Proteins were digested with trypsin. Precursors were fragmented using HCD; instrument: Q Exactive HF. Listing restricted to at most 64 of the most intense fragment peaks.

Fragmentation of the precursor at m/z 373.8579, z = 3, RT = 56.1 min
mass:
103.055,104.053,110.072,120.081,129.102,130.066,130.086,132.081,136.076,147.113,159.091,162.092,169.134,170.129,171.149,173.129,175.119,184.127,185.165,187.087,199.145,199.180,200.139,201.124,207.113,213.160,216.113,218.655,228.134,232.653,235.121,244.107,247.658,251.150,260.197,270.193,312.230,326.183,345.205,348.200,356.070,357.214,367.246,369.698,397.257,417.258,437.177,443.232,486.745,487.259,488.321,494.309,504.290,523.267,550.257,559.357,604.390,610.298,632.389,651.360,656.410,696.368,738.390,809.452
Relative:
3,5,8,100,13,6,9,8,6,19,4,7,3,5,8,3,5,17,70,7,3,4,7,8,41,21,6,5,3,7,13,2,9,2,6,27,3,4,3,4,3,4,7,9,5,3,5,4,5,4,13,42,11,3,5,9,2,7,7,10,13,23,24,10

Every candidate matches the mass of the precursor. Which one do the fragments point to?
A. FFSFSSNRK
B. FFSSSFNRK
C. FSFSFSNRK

C, sequence FSFSFSNRK.

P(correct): 99%
Peak identities: y(1) 147.113, y(3) 417.258, y(4) 504.290, y(5) 651.360, y(5)²⁺ 326.183, y(6) 738.390, y(6)²⁺ 369.698, y(7)²⁺ 443.232, y(8)²⁺ 486.745, y(1)-H2O 129.102, y(1)-NH3 130.086, y(4)-NH3 487.259, a(2) 207.113, immonium F 120.081
Apparently also in the isolation window: RLPPPAISLR (3+), giving y(1) 175.119, b(2) 270.193, b(3) 367.246, y(4) 488.321, y(5) 559.357, b(6) 632.389, y(6) 656.410